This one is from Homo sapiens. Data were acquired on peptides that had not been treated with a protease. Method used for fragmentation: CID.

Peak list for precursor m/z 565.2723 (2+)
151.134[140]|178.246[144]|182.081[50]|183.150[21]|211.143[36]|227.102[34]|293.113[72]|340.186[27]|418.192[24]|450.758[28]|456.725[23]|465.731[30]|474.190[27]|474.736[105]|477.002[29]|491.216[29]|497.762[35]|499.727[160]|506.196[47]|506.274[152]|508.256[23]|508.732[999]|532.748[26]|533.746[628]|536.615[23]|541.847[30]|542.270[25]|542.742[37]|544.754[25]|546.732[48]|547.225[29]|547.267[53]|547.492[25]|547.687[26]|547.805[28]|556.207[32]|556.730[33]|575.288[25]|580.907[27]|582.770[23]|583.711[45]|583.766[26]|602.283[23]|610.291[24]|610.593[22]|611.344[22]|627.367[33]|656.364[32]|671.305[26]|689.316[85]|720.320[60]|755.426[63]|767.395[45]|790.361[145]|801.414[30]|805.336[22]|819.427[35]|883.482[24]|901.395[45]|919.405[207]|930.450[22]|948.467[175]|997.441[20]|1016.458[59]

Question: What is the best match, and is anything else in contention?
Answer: LPETSKYEY (0.99)

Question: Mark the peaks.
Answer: {"182.081": "y1", "183.150": "a2", "211.143": "b2", "227.102": "int. PE", "293.113": "y2-H2O", "340.186": "b3", "465.731": "b8-H2O²⁺", "474.190": "y3", "474.736": "b8²⁺", "499.727": "y8-H2O²⁺", "508.732": "y8²⁺", "602.283": "y4", "656.364": "b6", "671.305": "y5-H2O", "689.316": "y5", "790.361": "y6", "801.414": "b7-H2O", "819.427": "b7", "901.395": "y7-H2O", "919.405": "y7", "930.450": "b8-H2O", "948.467": "b8", "1016.458": "y8"}

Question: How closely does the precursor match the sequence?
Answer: With a calculated m/z of 565.2742, the error comes to -3.4 ppm.

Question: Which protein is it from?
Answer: E3 ubiquitin-protein ligase TRIM37 (TRIM37, O94972), residues 335 to 343.

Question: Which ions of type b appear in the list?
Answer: b2, b3, b6, b7 and b8.